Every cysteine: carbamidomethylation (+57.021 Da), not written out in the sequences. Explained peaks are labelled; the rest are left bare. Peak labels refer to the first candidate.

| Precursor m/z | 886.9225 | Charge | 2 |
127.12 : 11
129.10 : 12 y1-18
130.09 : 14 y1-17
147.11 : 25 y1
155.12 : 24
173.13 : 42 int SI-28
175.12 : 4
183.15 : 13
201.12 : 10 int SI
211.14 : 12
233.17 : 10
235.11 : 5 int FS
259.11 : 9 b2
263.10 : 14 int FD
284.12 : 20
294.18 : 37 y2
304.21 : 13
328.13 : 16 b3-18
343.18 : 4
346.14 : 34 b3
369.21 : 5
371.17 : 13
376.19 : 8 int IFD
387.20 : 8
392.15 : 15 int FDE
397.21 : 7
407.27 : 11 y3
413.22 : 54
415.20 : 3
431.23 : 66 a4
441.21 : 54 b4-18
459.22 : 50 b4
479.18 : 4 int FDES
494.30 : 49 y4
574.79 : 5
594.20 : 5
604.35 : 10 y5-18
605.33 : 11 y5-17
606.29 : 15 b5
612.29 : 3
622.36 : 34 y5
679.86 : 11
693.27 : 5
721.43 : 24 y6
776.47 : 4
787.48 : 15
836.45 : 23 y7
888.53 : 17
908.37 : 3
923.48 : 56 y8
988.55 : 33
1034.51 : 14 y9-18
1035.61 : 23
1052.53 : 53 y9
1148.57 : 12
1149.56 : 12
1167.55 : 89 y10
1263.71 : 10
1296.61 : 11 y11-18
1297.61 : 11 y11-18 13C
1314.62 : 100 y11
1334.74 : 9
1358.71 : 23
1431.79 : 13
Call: (-17.03)-QFSIFDESDVQSLFK
Conf.: 99%
Theoretical neutral mass: 1771.8305 Da; Bonds covered: 13 of 14; Protein: ATP-dependent DNA helicase (uvrD, P73465); Residues: 148-162

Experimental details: organism=Synechocystis sp. PCC 6803 substr. GT-I. Cleavage enzyme: trypsin. Instrument used: Q Exactive HF. Fragmentation used: HCD.